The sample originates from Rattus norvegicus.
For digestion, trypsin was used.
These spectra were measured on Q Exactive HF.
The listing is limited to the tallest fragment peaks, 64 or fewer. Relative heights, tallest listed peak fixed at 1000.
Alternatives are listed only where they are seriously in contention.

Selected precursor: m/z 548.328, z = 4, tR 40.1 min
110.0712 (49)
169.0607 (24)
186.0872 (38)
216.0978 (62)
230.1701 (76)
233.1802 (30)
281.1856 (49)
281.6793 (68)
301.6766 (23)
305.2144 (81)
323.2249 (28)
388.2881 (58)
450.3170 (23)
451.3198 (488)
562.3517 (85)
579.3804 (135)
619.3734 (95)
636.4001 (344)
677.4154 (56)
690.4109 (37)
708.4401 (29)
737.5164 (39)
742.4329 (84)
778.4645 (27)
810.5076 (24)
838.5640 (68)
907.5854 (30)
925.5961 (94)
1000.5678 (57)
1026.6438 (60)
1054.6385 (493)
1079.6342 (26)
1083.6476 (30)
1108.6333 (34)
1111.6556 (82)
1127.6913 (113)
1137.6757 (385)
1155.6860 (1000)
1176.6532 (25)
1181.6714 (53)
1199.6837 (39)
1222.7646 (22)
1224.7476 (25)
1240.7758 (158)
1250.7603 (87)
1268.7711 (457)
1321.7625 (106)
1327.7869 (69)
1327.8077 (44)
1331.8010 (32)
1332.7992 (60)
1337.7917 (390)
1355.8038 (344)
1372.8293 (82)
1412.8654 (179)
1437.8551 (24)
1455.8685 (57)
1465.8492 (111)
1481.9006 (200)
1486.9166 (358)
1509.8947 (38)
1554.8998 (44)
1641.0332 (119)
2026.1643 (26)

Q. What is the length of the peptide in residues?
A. It contains 12 residues.

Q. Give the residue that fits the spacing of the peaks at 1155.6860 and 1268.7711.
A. Delta = 113.0851; match: leucine or isoleucine (L/I) (residue mass 113.0841).

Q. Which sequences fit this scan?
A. [TMTpro]-K[TMTpro]TSETLSQAGQK[TMTpro]
Conf.: almost certain, 99%

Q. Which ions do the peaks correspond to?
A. 1155.6860 is b5, 1054.6385 is b4, 451.3198 is y1, 1268.7711 is b6, 1337.7917 is b7-H2O, 1137.6757 is b5-H2O, 1355.8038 is b7, 636.4001 is y3, 1240.7758 is a6, 579.3804 is y2, 1127.6913 is a5, 1465.8492 is b8-H2O, 619.3734 is y3-NH3, 925.5961 is b3, 1250.7603 is b6-H2O, 562.3517 is y2-NH3, 742.4329 is b8++, 305.2144 is whole tag, 838.5640 is b2, 281.6793 is y2-NH3++, 216.0978 is int. SQ, 1026.6438 is a4, 1327.8077 is a7, 1554.8998 is b9, 737.5164 is b1, 186.0872 is int. GQ, 690.4109 is y4-NH3, 907.5854 is b3-H2O

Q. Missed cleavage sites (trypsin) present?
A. 1, located after K1.